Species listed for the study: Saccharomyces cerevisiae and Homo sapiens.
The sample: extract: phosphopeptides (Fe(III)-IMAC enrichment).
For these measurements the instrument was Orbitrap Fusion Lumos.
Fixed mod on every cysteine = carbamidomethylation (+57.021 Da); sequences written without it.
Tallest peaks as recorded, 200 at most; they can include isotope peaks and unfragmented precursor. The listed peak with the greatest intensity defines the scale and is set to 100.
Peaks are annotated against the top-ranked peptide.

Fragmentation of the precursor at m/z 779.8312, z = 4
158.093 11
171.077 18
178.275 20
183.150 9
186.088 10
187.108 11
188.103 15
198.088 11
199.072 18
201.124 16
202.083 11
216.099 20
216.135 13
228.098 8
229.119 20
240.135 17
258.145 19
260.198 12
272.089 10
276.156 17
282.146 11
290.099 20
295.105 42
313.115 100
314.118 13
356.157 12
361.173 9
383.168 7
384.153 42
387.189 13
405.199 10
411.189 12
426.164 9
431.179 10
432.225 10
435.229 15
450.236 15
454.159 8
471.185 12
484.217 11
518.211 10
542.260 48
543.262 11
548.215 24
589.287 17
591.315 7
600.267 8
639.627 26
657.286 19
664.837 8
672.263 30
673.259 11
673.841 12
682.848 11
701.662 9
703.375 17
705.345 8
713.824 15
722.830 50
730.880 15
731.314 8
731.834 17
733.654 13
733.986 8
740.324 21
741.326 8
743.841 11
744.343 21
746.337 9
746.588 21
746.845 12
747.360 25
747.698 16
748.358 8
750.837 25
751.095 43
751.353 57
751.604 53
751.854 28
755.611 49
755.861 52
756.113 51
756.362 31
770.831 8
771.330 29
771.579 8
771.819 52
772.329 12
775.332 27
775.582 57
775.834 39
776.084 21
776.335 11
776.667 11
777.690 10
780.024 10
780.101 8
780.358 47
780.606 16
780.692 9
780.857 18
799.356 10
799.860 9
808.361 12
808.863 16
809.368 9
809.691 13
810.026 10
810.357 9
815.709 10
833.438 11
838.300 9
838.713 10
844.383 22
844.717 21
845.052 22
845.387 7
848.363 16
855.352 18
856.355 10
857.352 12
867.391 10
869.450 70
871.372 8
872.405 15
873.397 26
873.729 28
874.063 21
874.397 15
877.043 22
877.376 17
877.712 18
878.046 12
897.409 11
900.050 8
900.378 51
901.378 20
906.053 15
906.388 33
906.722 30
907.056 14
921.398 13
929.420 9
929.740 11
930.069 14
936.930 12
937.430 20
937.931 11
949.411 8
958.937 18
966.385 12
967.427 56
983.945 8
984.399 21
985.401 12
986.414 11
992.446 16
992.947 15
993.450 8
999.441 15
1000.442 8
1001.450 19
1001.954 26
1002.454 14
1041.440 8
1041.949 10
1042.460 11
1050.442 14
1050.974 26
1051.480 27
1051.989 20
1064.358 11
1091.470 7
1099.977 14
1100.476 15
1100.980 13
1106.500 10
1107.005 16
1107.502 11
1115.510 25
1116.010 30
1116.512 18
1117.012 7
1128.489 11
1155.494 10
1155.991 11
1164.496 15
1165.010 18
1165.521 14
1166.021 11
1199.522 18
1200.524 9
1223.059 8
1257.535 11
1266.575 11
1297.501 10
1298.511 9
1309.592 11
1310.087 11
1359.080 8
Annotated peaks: [(276.156, "y2 +EK"), (405.199, "y3 +E"), (542.260, "y4 +H"), (657.286, "y5 +D"), (838.300, "y6 +T[+79.9663]"), (1297.501, "y10"), (857.352, "y14 2+"), (921.398, "y15 2+ +K"), (1050.442, "y17 2+ +EE"), (1099.977, "y18 2+ +V"), (733.654, "y18 3+"), (1164.496, "y19 2+ +E"), (809.691, "y20 3+ +V"), (877.043, "y22 3+ +SD"), (906.053, "y23 3+ +S"), (929.740, "y24 3+ +A"), (216.099, "b2 +QS"), (258.145, "y2-H2O"), (387.189, "y3-H2O"), (740.324, "y6-H3PO4"), (855.352, "y7-H3PO4"), (984.399, "y8-H3PO4"), (1064.358, "y8-H2O"), (1199.522, "y10-H3PO4"), (600.267, "y10-H3PO4 2+"), (743.841, "y13-H3PO4 2+"), (872.405, "y15-H3PO4 2+"), (936.930, "y16-H3PO4 2+"), (1001.450, "y17-H3PO4 2+"), (1041.440, "y17-H2O 2+"), (1091.470, "y18-NH3 2+"), (1115.510, "y19-H3PO4 2+"), (1155.494, "y19-H2O 2+"), (1309.592, "y23-H3PO4 2+"), (198.088, "b2-H2O"), (199.072, "b2-NH3"), (313.115, "b3-NH3"), (383.168, "b4-H2O"), (384.153, "b4-NH3"), (471.185, "b5-NH3"), (672.263, "b7-H2O"), (771.330, "b8-H2O"), (900.378, "b9-H2O"), (999.441, "b10-H2O"), (1128.489, "b11-H2O"), (1257.535, "b12-H2O"), (808.361, "b15-H2O 2+"), (188.103, "a2"), (775.332, "p-H2O 4+"), (775.582, "p-NH3 4+"), (158.093, "internal NA-CO"), (186.088, "internal NA"), (187.108, "internal SV"), (201.124, "internal VE-CO"), (202.083, "internal SN"), (216.135, "internal SK"), (229.119, "internal VE"), (272.089, "internal SSD-H2O"), (290.099, "internal SSD"), (431.179, "internal SDVE"), (314.118, "b3-NH3 M+1"), (543.262, "y4 M+1"), (673.259, "b7-H2O M+1"), (733.986, "y18 3+ M+1"), (741.326, "y6-H3PO4 M+1"), (772.329, "b8-H2O M+1"), (775.834, "p-NH3 4+ M+1"), (776.084, "p-NH3 4+ M+2"), (776.335, "p-NH3 4+ M+3"), (808.863, "b15-H2O 2+ M+1"), (809.368, "b15-H2O 2+ M+2"), (810.026, "y20 3+ M+1"), (810.357, "y20 3+ M+2"), (856.355, "y7-H3PO4 M+1"), (877.376, "y22 3+ M+1"), (877.712, "y22 3+ M+2"), (878.046, "y22 3+ M+3"), (901.378, "b9-H2O M+1"), (906.388, "y23 3+ M+1"), (906.722, "y23 3+ M+2"), (907.056, "y23 3+ M+3"), (930.069, "y24 3+ M+1"), (937.430, "y16-H3PO4 2+ M+1"), (937.931, "y16-H3PO4 2+ M+2"), (985.401, "y8-H3PO4 M+1"), (986.414, "y8-H3PO4 M+2"), (1000.442, "b10-H2O M+1"), (1001.954, "y17-H3PO4 2+ M+1"), (1002.454, "y17-H3PO4 2+ M+2"), (1041.949, "y17-H2O 2+ M+1"), (1042.460, "y17-H2O 2+ M+2"), (1100.476, "y18 2+ M+1"), (1100.980, "y18 2+ M+2"), (1116.010, "y19-H3PO4 2+ M+1"), (1116.512, "y19-H3PO4 2+ M+2"), (1117.012, "y19-H3PO4 2+ M+3"), (1155.991, "y19-H2O 2+ M+1"), (1165.010, "y19 2+ M+1"), (1165.521, "y19 2+ M+2"), (1166.021, "y19 2+ M+3"), (1200.524, "y10-H3PO4 M+1"), (1298.511, "y10 M+1"), (1310.087, "y23-H3PO4 2+ M+1")]
Matches: {"QSNASSDVEVEEKETSVSKEDT[+79.9663]DHEEK": "80%", "QSNASSDVEVEEKETSVS[+79.9663]KEDTDHEEK": "10%"}